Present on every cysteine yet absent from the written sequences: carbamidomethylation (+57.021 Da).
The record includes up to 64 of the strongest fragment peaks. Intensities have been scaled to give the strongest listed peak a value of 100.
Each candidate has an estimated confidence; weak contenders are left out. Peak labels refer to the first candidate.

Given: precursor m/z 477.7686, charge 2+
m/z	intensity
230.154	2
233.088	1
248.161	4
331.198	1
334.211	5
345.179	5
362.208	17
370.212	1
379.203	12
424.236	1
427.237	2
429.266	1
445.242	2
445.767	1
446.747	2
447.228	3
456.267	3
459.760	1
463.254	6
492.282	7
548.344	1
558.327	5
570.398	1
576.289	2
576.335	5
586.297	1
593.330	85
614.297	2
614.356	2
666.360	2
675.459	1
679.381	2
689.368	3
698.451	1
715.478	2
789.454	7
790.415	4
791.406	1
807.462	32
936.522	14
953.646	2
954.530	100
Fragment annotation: 248.161 is y2 | 379.203 is y3 | 492.282 is y4 | 593.330 is y5 | 807.462 is y6 | 362.208 is b2 | 463.254 is b3 | 576.335 is b4 | 230.154 is y2-H2O | 789.454 is y6-H2O | 345.179 is b2-NH3 | 445.242 is b3-H2O | 558.327 is b4-H2O | 689.368 is b5-H2O | 790.415 is b6-H2O | 791.406 is b6-NH3 | 334.211 is a2 | 548.344 is a4 | 954.530 is parent | 429.266 is internal K(hib)TI | 447.228 is internal TIMT
Top candidate: FK(hib)TIMTK 0.90
Mods: hydroxyisobutyrylation on K2
Theoretical neutral mass: 953.5256 Da
Matched intensity: 87%
Bonds covered: 5 of 6
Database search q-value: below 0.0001

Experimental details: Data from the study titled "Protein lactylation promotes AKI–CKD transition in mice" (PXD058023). This one is from Mus musculus. The sample: material: kidney. Proteolysis was carried out with trypsin. Acquisition was done on timsTOF Pro. Note that fragments of known charge are reported as if singly charged.